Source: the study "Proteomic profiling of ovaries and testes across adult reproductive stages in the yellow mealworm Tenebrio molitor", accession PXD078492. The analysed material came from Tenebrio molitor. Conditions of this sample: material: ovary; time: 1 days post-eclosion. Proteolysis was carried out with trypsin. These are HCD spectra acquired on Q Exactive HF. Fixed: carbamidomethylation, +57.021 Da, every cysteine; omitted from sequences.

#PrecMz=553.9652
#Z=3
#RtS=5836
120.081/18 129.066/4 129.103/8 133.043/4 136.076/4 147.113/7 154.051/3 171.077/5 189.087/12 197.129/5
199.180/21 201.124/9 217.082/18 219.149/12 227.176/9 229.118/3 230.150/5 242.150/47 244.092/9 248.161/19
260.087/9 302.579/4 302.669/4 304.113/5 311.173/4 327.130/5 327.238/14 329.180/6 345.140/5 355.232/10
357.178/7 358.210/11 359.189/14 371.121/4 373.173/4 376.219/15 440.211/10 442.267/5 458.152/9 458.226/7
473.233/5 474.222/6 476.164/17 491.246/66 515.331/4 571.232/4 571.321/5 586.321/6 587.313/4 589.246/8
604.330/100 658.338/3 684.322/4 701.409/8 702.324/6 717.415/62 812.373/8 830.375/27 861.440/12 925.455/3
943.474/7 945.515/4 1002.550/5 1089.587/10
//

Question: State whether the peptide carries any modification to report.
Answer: No modification to report.

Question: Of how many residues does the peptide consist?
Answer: Residue count: 16.

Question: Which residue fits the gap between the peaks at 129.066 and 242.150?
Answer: The spacing of 113.084 matches leucine or isoleucine (L/I), whose residue mass is 113.084.

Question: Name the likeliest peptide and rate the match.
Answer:
1. AGLISESGDILIDQTK, firm, 99%

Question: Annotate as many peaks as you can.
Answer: 147.113 is y1, 248.161 is y2, 376.219 is y3, 491.246 is y4, 604.330 is y5, 302.669 is y5^2+, 717.415 is y6, 945.515 is y8, 1002.550 is y9, 1089.587 is y10, 129.066 is b2, 242.150 is b3, 355.232 is b4, 442.267 is b5, 658.338 is b7, 943.474 is b10, 129.103 is y1-H2O, 230.150 is y2-H2O, 358.210 is y3-H2O, 359.189 is y3-NH3, 473.233 is y4-H2O, 474.222 is y4-NH3, 586.321 is y5-H2O, 812.373 is b9-H2O, 925.455 is b10-H2O, 327.238 is a4, 189.087 is internal-SE-CO, 199.180 is internal-LI-CO, 201.124 is internal-IS, 217.082 is internal-SE, 227.176 is internal-LI, 229.118 is internal-DI, 244.092 is internal-DQ, 260.087 is internal-SGD, 304.113 is internal-SES, 327.130 is internal-DQT-H2O, 345.140 is internal-DQT, 357.178 is internal-IDQ, 373.173 is internal-SGDI, 458.226 is internal-IDQT

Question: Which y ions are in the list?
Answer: y1, y2, y3, y4, y5, y6, y8, y9 and y10.

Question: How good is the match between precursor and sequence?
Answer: The error is +0.7 ppm, given a calculated m/z of 553.9648.

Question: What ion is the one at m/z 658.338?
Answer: The peak at m/z 658.338 is assigned to b7, which represents the first 7 residues (AGLISES), charge 1+.

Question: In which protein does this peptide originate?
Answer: Uncharacterized protein (GEV33_007342, A0A8J6LIX2), residues 194 to 209 (shared; other genes: 1).